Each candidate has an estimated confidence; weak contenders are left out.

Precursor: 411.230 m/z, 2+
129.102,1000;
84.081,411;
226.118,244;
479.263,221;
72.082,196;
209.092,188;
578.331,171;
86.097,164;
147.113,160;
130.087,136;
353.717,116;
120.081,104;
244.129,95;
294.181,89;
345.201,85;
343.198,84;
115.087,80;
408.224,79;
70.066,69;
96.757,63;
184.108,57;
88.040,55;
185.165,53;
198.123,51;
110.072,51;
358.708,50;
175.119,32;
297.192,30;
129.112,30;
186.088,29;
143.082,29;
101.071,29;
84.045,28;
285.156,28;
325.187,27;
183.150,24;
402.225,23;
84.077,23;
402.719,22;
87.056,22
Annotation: Imm-V (72.082) | Imm-K-NH3 (84.081) | Imm-N (87.056) | a1 (88.040) | Imm-F (120.081) | y1-H2O (129.102) | y1-NH3 (130.087) | y1 (147.113) | int(AN) (186.088) | b2-H2O (226.118) | b2 (244.129) | int(VAN) (285.156) | y2 (294.181) | b3-H2O (325.187) | b3 (343.198) | y6-NH3(2+) (345.201) | y6(2+) (353.717) | precursor-H2O(2+) (402.225) | precursor-NH3(2+) (402.719) | y3 (408.224) | y4 (479.263) | y5 (578.331)
Call: DKVANFK
Reliability: high
Elemental formula: C37H60N10O11
Theoretical neutral mass: 820.4443 Da
Bonds covered: 6 of 6
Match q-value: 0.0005
From protein: FERM domain-containing protein (TRIADDRAFT_29123, B3S533)

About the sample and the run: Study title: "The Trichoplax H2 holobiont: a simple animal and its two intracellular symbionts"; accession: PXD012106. Sample species: Trichoplax sp. H2. Conditions of this sample: material: whole animals. Digestion: trypsin. The instrument was Q Exactive, and the fragmentation method was HCD.